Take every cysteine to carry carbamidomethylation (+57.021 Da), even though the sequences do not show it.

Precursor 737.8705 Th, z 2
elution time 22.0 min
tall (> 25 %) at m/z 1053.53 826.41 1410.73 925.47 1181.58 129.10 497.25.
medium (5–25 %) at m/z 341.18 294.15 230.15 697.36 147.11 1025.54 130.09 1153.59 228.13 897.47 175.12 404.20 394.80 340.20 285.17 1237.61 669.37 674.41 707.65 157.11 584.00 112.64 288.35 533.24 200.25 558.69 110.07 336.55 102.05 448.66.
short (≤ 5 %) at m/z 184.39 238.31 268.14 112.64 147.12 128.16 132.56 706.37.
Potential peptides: {"RQPDSIEVQQM(ox)K": "99%"}
Elemental formula: C60H103N19O22S
Share of listed intensity explained: 71%
Backbone bonds with an ion: 8 of 11
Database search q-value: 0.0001
Source protein: Putative merlin/moesin/ezrin/radixin (G4VND1)
Protein positions: 294-305
Taxon: Schistosoma mansoni
Observed mass: 1473.726 Da
Interpreted peaks: 102.05 E immonium, 129.10 y1-H2O, 130.09 y1-NH3, 147.11 y1, 228.13 VQ internal, 230.15 y2-CH4SO, 268.14 b2-NH3, 285.17 b2, 294.15 y2, 404.20 y3-H2O, 497.25 b4, 533.24 y4-NH3, 669.37 a6, 697.36 b6, 826.41 b7, 897.47 a8, 925.47 b8, 1025.54 a9, 1053.53 b9, 1153.59 a10, 1181.58 b10

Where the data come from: The sample material stems from Schistosoma mansoni. Experimental condition: material: esophageal fragment; time: adult, 45 days after mouse infection. The protease here was trypsin.